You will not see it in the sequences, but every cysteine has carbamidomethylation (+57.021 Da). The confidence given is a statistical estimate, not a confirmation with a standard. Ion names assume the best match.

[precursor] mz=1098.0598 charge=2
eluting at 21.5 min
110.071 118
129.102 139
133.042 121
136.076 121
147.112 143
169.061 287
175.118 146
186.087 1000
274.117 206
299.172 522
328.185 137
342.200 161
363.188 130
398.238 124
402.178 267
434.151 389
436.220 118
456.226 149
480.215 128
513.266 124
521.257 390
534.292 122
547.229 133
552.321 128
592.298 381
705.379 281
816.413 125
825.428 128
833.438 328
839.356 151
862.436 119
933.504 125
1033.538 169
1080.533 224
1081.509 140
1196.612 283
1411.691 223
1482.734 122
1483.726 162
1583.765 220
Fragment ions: b2 = 186.087, b3 = 299.172, y5 = 521.257, y6 = 592.298, y8 = 833.438, b2-NH3 = 169.061, y11 = 1196.612, y7 = 705.379, y13 = 1411.691, y15 = 1583.765, y10 = 1033.538, y14 M+1 = 1483.726, y1 = 147.112, y1-H2O = 129.102, int IVD = 328.185, y3 = 363.188, y8-NH3 = 816.413, b4 = 398.238, b5 = 513.266, y14 = 1482.734, Imm-Y = 136.076
Candidate: GQIVDVTASQYTVQLAGTSEK [99%]
Elemental formula: C94H155N25O35
Calculated monoisotopic mass: 2194.1117 Da
Explained intensity: 64%
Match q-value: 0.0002
Protein's organism: Vibrio cholerae
Measured neutral mass: 2194.105 Da
Order not shown by the fragments: G1-Q2, S9-Q10, T12-V13, G17-T18, S19-E20

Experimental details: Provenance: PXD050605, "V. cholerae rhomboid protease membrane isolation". The sample material stems from Vibrio cholerae O1 biovar El Tor str. N16961. Cells lysed by French Press, membranes pelleted by ultracentrifugation, SDS-PAGE gel cut into 10 bands, in-gel trypsin digestion, nanoLC-MS/MS on Orbitrap Fusion Lumos, data-dependent acquisition. Experimental condition: strain: N16961; material: membrane fraction; fraction: gel band 10. The digesting enzyme was trypsin. Acquired on Orbitrap Fusion Lumos.